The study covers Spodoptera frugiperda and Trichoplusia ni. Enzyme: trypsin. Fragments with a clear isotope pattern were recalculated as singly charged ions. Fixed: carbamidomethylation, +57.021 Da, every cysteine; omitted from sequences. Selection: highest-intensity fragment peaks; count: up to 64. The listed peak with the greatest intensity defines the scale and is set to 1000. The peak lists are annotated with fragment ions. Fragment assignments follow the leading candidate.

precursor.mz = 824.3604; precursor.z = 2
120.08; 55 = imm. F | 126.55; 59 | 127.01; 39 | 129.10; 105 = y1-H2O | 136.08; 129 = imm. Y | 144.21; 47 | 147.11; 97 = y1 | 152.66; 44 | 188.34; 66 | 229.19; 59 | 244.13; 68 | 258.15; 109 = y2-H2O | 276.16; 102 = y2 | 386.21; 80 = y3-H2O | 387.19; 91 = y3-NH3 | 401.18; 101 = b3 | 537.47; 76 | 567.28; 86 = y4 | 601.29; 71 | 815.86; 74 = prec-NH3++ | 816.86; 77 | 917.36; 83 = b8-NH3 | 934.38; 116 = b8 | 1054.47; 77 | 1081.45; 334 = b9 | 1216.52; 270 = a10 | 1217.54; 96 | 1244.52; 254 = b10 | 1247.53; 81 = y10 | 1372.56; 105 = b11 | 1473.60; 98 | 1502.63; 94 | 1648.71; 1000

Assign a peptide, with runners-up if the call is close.
ERDPMSMSFYQEK
P(correct): 99%

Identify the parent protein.
Mediator of DNA damage checkpoint protein 1 (LOC118266838, A0A9R0E560, Spodoptera frugiperda), residues 723 to 735; the same sequence is also encoded elsewhere (other genes: 2).